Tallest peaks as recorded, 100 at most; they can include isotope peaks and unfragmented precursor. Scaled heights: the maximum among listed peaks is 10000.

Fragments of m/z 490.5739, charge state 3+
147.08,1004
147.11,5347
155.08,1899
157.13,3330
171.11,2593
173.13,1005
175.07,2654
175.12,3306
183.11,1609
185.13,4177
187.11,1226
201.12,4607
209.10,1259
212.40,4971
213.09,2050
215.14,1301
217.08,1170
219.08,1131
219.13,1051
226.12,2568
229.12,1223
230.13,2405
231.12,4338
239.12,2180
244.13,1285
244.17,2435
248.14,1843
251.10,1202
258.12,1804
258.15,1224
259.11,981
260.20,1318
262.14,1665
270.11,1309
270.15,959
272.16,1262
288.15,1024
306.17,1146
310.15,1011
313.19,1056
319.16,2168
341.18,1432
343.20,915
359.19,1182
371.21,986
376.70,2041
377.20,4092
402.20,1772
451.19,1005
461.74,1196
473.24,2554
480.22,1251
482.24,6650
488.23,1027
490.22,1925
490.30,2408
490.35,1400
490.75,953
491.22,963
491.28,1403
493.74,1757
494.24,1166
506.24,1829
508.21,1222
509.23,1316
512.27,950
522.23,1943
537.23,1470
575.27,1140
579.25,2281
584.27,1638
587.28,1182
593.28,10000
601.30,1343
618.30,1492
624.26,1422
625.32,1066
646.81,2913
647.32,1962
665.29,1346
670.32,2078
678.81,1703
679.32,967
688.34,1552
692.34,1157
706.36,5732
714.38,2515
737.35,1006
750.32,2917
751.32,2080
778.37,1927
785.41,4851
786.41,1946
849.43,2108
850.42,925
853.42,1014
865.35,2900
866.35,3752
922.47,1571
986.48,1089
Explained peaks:
y1: 147.11
y2: 262.14
y3: 319.16
y5: 537.23
y6: 665.29
y7: 778.37
y8: 849.43
y9: 986.48
y9(2+): 493.74
y13(2+): 678.81
b2: 171.11
b7: 692.34
y2-H2O: 244.13
y4-CH4SO: 402.20
y5-CH4SO: 473.24
y6-CH4SO: 601.30
y7-CH4SO: 714.38
y8-CH4SO: 785.41
y9-CH4SO(2+): 461.74
y13-CH4SO(2+): 646.81
y13-CH4SO(2+) isotope: 647.32
y13(2+) isotope: 679.32
ID: IGPDTHAIQAM[Oxidation]GDK
Confidence: 90%
Calculated mass: 1468.6980 Da; Precursor error: +1.3 ppm; Backbone bonds with an ion: 10 of 13; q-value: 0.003; Source protein: Propionyl-CoA carboxylase alpha chain, mitochondrial (PCCA, P05165); Neutral mass: 1468.700 Da; Specificity: one end was not made by the enzyme; Stretches of unproven order: P3-T5, A10-M11

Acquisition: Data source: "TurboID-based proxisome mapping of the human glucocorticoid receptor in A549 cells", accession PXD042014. The specimen is from Homo sapiens. Recorded for this sample: strain: A549; material: cells; extract: streptavidin pull-down of biotinylated proteins. The sample was digested using trypsin. Note that the data were acquired on Q Exactive HF with HCD fragmentation.